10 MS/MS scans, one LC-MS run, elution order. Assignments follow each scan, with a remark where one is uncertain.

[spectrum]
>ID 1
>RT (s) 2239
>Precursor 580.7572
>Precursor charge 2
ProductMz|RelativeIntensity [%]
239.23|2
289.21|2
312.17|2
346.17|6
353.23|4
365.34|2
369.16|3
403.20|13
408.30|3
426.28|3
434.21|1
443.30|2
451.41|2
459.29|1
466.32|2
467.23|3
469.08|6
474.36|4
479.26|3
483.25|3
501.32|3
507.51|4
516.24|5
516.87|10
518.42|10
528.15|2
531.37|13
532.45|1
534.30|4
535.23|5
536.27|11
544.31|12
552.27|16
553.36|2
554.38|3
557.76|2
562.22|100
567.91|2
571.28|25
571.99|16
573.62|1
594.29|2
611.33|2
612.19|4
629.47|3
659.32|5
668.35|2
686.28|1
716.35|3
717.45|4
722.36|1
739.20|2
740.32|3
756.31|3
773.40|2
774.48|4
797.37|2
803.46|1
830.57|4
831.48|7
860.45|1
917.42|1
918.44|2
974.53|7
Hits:
1. GAGGSGGGQGAGGGGR via the M+1 peak (prob. 0.90)
Mods: none | Molecular formula: C42H70N20O19 | Protein match: Uncharacterized protein (TNCV_844411, A0A8X7BLG6) | Order taken from the database: G1-G3, G4-S5, G14-R16
Peak labels:
289.21  y3
346.17  y4
403.20  y5
474.36  y6
531.37  y7
659.32  y8
716.35  y9
773.40  y10
830.57  y11
974.53  y13
501.32  b8
629.47  b9
312.17  b5-H2O
369.16  b6-H2O
426.28  b7-H2O
483.25  b8-H2O
668.35  b10-H2O
740.32  b11-NH3
571.28  precursor-H2O++
532.45  y7 M+1

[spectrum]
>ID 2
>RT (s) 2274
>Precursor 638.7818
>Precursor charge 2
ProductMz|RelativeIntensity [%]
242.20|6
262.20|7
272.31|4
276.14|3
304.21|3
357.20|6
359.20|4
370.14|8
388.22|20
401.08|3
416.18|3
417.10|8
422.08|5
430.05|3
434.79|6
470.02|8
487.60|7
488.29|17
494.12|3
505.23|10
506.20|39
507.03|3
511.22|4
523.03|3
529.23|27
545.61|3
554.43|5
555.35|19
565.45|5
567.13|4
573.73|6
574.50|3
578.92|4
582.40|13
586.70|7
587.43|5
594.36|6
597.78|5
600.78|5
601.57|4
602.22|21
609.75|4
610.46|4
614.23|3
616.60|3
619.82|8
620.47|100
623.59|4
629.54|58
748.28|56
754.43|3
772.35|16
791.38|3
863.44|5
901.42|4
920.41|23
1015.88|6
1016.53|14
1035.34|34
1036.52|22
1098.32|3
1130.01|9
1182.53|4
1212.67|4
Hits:
1. LKDGN[Deamidated]GADENDK (prob. 0.99)
Mods: deamidation on N5 | Molecular formula: C50H81N15O24 | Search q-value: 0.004 | Protein match: Uncharacterized protein (TNCV_844411, A0A8X7BLG6) | Order taken from the database: G6-A7, D11-K12
Peak labels:
262.20  y2
505.23  y4
620.47  y5
748.28  y7
863.44  y8
920.41  y9
1035.34  y10
582.40  y11++
242.20  b2
357.20  b3
529.23  b5
772.35  b8
901.42  b9
359.20  y3-NH3
488.29  y4-NH3
602.22  y5-H2O
511.22  b5-H2O
754.43  b8-H2O
629.54  precursor-H2O++
1036.52  y10 M+1

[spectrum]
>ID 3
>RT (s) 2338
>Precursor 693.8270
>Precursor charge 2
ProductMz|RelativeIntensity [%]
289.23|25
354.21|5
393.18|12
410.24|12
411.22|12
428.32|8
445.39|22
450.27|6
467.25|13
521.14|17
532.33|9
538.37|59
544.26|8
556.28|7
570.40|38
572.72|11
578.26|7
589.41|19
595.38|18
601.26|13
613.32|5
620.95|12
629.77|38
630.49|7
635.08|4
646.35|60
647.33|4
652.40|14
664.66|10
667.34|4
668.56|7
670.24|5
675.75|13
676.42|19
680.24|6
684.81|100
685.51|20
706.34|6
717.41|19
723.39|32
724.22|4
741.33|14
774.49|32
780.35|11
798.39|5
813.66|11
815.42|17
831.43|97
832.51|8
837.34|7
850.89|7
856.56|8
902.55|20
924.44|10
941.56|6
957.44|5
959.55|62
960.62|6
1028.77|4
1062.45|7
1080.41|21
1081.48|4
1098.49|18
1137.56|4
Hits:
1. GAGGGQGAGGAGGSGVGGR (prob. 0.99)
Mods: none | Molecular formula: C52H87N23O22 | Specificity: one end was not made by the enzyme | Order taken from the database: G1-A2, G15-V16, G17-R19
Peak labels:
289.23  y3
445.39  y5
532.33  y6
589.41  y7
646.35  y8
717.41  y9
774.49  y10
831.43  y11
902.55  y12
959.55  y13
544.26  y14++
601.26  y16++
629.77  y17++
556.28  b8
613.32  b9
670.24  b10
741.33  b11
798.39  b12
1098.49  b16
941.56  y13-H2O
410.24  b6-H2O
411.22  b6-NH3
467.25  b7-H2O
538.37  b8-H2O
595.38  b9-H2O
652.40  b10-H2O
723.39  b11-H2O
780.35  b12-H2O
837.34  b13-H2O
924.44  b14-H2O
1137.56  b17-H2O
428.32  b6 or y5-NH3
684.81  precursor-H2O++
647.33  y8 M+1
724.22  b11-H2O M+1
832.51  y11 M+1
960.62  y13 M+1

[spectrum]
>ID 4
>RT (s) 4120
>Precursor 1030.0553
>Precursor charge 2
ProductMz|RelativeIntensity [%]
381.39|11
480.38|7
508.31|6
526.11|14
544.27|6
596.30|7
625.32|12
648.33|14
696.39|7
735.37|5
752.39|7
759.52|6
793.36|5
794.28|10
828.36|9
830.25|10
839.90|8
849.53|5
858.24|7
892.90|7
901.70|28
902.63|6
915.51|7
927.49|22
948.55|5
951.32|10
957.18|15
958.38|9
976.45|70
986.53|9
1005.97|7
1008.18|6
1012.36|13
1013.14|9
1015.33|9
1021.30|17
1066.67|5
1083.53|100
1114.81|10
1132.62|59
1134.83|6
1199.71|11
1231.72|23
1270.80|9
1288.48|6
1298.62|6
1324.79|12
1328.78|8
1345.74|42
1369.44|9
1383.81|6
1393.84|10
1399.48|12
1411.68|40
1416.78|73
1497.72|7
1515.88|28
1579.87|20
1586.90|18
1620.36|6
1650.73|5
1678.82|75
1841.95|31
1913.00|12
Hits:
1. SAVSQAVANVRPGSSPAVYAK (prob. 0.99)
Mods: none | Molecular formula: C89H147N27O29 | Protein match: Aciniform spidroin 1A variant 1 (AcSp1A1, A0A8X6WHC4) | Specificity: one end was not made by the enzyme | Order taken from the database: P12-S14, P16-A17
Peak labels:
381.39  y3
480.38  y4
648.33  y6
735.37  y7
976.45  y10
1132.62  y11
1231.72  y12
1345.74  y13
1416.78  y14
1515.88  y15
1586.90  y16
794.28  y16++
858.24  y17++
901.70  y18++
951.32  y19++
986.53  y20++
544.27  b6
828.36  b9
927.49  b10
1083.53  b11
1324.79  b14
1411.68  b15
1579.87  b17
1678.82  b18
839.90  b18++
1841.95  b19
1913.00  b20
957.18  b20++
1328.78  y13-NH3
1497.72  y15-H2O
625.32  b7-H2O
696.39  b8-H2O
1066.67  b11-NH3
1393.84  b15-H2O
1383.81  a15
1021.30  precursor-H2O++

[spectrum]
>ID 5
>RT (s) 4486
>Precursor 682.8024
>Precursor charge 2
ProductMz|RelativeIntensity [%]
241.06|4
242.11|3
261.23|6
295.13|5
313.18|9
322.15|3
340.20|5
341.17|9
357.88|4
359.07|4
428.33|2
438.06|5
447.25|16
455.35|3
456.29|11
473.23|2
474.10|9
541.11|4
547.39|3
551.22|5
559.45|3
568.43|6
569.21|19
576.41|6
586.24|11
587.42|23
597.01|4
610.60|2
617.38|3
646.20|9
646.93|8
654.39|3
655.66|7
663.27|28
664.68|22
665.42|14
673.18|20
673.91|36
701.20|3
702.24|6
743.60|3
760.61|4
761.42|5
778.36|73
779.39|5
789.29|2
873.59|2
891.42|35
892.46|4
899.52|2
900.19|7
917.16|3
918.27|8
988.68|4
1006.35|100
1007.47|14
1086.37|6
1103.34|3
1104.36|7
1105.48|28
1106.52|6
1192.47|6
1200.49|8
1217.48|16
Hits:
1. GN[Deamidated]SVDIDSEWNK (prob. 0.60)
2. GNSVDIDSEWNK via the M+1 peak (prob. 0.35)
Either deamidation, or the instrument picked a heavier isotope.
Protein match: Spider silk-constituting element SpiCE-NMi1 (SpiCE-NMi1, A0A8X6WI55)
Peak labels under the best match:
261.23  y2
447.25  y3
663.27  y5
778.36  y6
891.42  y7
1006.35  y8
1105.48  y9
1192.47  y10
654.39  y11++
359.07  b4
474.10  b5
702.24  b7
789.29  b8
918.27  b9
1104.36  b10
646.20  y5-NH3
341.17  b4-H2O
569.21  b6-H2O
1086.37  b10-H2O
1200.49  b11-H2O
673.91  precursor-H2O++
779.39  y6 M+1
892.46  y7 M+1
1007.47  y8 M+1
1106.52  y9 M+1

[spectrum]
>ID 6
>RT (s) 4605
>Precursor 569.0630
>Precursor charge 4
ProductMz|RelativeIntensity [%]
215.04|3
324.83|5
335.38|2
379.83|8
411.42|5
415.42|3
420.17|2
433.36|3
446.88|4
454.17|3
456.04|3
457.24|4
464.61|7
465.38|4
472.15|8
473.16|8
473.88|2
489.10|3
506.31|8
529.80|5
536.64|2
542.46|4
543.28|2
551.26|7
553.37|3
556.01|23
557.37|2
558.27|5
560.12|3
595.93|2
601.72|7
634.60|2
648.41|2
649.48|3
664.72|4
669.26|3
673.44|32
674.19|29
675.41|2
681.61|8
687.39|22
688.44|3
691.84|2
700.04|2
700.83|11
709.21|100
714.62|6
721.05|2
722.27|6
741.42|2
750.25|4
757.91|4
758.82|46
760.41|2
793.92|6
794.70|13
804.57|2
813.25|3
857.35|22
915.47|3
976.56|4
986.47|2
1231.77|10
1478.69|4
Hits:
1. ITSAVSQAVANVRPGSSPAVYAK (prob. 0.99)
Mods: none | Molecular formula: C99H165N29O32 | Protein match: Aciniform spidroin 1A variant 1 (AcSp1A1, A0A8X6WHC4) | Specificity: one end was not made by the enzyme | Order taken from the database: I1-T2, A4-V5, S6-Q7, V12-R13, P14-S17, A19-K23
Peak labels:
551.26  y5
648.41  y6
324.83  y6++
976.56  y10
1231.77  y12
673.44  y13++
709.21  y14++
473.16  y14+++
758.82  y15++
506.31  y15+++
793.92  y16++
986.47  y20++
215.04  b2
472.15  b5
687.39  b7
857.35  b9
649.48  b13++
700.83  y14-NH3++
454.17  b5-H2O
669.26  b7-H2O
741.42  b8-NH3
688.44  b7 M+1

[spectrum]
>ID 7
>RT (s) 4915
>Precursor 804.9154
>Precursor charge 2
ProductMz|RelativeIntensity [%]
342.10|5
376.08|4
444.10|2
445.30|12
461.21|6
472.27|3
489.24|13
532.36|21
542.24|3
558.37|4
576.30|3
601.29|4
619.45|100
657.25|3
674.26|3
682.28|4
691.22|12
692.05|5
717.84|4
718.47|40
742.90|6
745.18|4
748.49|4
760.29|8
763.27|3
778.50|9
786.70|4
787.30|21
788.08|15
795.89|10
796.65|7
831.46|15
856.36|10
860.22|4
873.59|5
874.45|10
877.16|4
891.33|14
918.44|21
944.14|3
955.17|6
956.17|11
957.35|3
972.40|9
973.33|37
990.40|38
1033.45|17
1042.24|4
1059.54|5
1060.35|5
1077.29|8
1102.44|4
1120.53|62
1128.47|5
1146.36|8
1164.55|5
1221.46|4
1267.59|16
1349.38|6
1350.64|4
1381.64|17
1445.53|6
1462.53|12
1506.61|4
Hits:
1. INNFSDSLVSSGQLK (prob. 0.99)
Mods: none | Molecular formula: C69H113N19O25 | Specificity: one end was not made by the enzyme | Order taken from the database: Q13-L14
Peak labels:
445.30  y4
532.36  y5
619.45  y6
718.47  y7
831.46  y8
918.44  y9
1033.45  y10
1120.53  y11
1267.59  y12
1381.64  y13
748.49  y14++
342.10  b3
489.24  b4
576.30  b5
691.22  b6
891.33  b8
990.40  b9
1164.55  b11
1221.46  b12
1462.53  b14
601.29  y6-H2O
1102.44  y11-H2O
472.27  b4-NH3
674.26  b6-NH3
760.29  b7-H2O
972.40  b9-H2O
973.33  b9-NH3
1059.54  b10-H2O
461.21  a4
795.89  precursor-H2O++
692.05  b6 M+1

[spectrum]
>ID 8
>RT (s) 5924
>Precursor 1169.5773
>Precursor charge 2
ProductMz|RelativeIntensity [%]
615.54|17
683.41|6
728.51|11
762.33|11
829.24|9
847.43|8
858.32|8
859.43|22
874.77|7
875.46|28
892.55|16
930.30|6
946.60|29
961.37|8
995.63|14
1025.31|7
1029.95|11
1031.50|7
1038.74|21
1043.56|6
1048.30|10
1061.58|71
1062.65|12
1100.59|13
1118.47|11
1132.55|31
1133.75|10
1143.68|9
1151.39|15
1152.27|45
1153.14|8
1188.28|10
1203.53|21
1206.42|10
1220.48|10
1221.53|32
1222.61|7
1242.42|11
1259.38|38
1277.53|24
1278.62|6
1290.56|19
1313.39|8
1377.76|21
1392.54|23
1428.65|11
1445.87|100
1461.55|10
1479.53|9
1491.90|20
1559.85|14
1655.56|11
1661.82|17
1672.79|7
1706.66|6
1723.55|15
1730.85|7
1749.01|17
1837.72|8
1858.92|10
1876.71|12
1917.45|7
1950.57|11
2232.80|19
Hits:
1. NYALQSGLNSSAAN[Deamidated]SMLNLVNR (prob. 0.99)
Mods: deamidation on N14 | Molecular formula: C97H160N30O35S | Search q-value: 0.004 | Protein match: Major ampullate spidroin 3B variant 3 (MaSp3B3, A0A8X6WIM3) | Order taken from the database: N1-A3, G7-L8, L19-R22
Peak labels:
615.54  y5
728.51  y6
859.43  y7
946.60  y8
1061.58  y9
1132.55  y10
1203.53  y11
1290.56  y12
1377.76  y13
1491.90  y14
1661.82  y16
1749.01  y17
874.77  y17++
1876.71  y18
995.63  y19++
847.43  b8
961.37  b9
1048.30  b10
1206.42  b12
1277.53  b13
1392.54  b14
1479.53  b15
1723.55  b17
1837.72  b18
1043.56  y9-H2O
1730.85  y17-H2O
1858.92  y18-H2O
829.24  b8-H2O
1031.50  b10-NH3
1118.47  b11-NH3
1461.55  b15-H2O
1706.66  b17-NH3
1062.65  y9 M+1
1278.62  b13 M+1

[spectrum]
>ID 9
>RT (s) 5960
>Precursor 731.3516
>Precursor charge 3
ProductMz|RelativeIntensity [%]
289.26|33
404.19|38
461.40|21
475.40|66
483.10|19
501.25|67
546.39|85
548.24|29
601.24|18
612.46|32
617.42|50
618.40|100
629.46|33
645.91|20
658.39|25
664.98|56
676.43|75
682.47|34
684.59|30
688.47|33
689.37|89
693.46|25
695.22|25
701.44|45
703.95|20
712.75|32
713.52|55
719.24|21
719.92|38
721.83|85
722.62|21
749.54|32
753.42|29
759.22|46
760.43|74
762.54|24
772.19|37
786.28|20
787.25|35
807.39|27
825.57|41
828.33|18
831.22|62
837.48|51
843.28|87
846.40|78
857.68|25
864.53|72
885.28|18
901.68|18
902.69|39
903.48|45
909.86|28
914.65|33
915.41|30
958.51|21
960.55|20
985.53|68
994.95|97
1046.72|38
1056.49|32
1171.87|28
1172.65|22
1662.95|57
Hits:
1. GSGWLN[Deamidated]GLGGSGNGLGMGSASGLGK (prob. 0.85)
Mods: deamidation on N6 | Molecular formula: C91H146N28O33S | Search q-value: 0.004 | Protein match: Spider silk-constituting element SpiCE-NMi1 (SpiCE-NMi1, A0A8X6WI55) | Order taken from the database: G1-L5, N6-G7, G10-L15, G22-L23, G24-K25
Peak labels:
461.40  y5
676.43  y8
807.39  y9
404.19  y9++
864.53  y10
703.95  y17++
760.43  y18++
846.40  y20++
501.25  b5
786.28  b8
843.28  b9
664.98  b15++
693.46  b16++
759.22  b17++
787.25  b18++
831.22  b19++
909.86  b21++
994.95  b23++
601.24  y7-H2O
658.39  y8-H2O
960.55  y11-NH3
684.59  b16-H2O++
857.68  b20-H2O++
695.22  y17-H2O++ or y17-NH3++

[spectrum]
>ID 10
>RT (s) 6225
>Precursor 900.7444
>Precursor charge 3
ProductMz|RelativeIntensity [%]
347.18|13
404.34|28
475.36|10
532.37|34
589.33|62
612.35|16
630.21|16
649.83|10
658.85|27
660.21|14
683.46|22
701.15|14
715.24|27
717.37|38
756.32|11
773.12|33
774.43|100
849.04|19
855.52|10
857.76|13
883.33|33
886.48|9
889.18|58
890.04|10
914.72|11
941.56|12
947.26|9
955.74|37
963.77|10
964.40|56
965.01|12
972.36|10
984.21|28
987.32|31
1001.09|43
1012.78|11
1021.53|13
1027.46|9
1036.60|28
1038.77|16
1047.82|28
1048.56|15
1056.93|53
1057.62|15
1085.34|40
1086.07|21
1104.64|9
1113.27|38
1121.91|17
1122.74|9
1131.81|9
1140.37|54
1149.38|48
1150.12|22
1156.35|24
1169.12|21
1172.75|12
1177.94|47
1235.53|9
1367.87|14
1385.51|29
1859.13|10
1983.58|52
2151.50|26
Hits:
1. GWNTGNAGGGNGLDLGSGGAGGVGGAGGAGN[Deamidated]GR (prob. 0.95)
Mods: deamidation on N31 | Molecular formula: C107H166N40O43 | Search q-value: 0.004 | Protein match: Spider silk-constituting element SpiCE-NMi1 (SpiCE-NMi1, A0A8X6WI55) | Order taken from the database: G1-T4, G5-A7, G9-L13, G16-A20, G32-R33
Peak labels:
347.18  y3
404.34  y4
475.36  y5
532.37  y6
589.33  y7
660.21  y8
717.37  y9
774.43  y10
987.32  y13
658.85  y18++
715.24  y19++
773.12  y20++
972.36  y25++
1121.91  y29++
701.15  b7
1156.35  b13
914.72  b22++
964.40  b23++
1056.93  b26++
1085.34  b27++
1149.38  b29++
1177.94  b30++
1235.53  b31++
649.83  y18-H2O++
612.35  b6-H2O
683.46  b7-H2O
1047.82  b26-H2O++
1104.64  b28-H2O++
1140.37  b29-H2O++
630.21  b6 or y17++
756.32  y10-H2O or b17-H2O++
855.52  y11-H2O or b10-NH3
857.76  b20++ or y22++

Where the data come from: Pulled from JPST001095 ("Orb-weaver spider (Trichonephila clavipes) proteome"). Species sampled: Trichonephila clavipes. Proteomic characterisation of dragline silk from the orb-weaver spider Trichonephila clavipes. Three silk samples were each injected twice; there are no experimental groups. Dragline silk proteins analysed by LC-MS/MS on an LTQ Orbitrap. Sample conditions: material: dragline silk. The enzyme used for digestion was trypsin. Data were collected on LTQ Orbitrap. Low-resolution MS/MS; allow 0.5 m/z on fragment masses.